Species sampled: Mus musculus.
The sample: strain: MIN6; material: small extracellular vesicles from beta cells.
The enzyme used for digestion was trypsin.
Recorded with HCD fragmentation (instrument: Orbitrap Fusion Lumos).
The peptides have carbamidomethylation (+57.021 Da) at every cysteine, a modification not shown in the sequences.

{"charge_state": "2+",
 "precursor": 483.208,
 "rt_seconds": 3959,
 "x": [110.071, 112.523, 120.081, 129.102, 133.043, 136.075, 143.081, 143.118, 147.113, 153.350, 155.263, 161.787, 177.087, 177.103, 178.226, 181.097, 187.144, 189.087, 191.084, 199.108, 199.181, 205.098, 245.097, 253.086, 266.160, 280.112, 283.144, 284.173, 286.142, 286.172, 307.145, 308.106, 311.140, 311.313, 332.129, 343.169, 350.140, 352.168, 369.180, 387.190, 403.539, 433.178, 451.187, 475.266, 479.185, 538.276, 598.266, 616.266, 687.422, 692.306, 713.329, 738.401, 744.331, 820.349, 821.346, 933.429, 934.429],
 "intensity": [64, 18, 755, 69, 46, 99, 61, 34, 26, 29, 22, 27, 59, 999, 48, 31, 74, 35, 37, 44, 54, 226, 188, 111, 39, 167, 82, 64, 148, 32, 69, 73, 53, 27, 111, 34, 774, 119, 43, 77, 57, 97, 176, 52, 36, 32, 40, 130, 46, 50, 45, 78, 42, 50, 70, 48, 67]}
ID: GFFYTPM(ox)S [99%]
Mods: oxidation on M7
Formula: C46H60N8O13S
Explained intensity: 68%
Backbone bonds with an ion: 5 of 7
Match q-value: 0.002
Protein: Insulin-2 (Ins2, P01326)
Protein positions: 47-54
Precursor neutral mass: 964.401 Da
Peptide ends: one end was not made by the enzyme
Order taken from the database: G1-F2, M7-S8
Assigned peaks:
F immonium: 120.08
Y immonium: 136.08
a2+: 177.10
internal TP-H2O: 181.10
y2-CH4SO+: 189.09
internal TP: 199.11
b2+: 205.10
internal PM(ox): 245.10
y2+: 253.09
internal FY-CO: 283.14
y3-CH4SO+: 286.14
internal FY: 311.14
y3-H2O+: 332.13
y3+: 350.14
b3+: 352.17
y4-CH4SO+: 387.19
y4-H2O+: 433.18
y4+: 451.19
b5-H2O+: 598.27
b6+: 713.33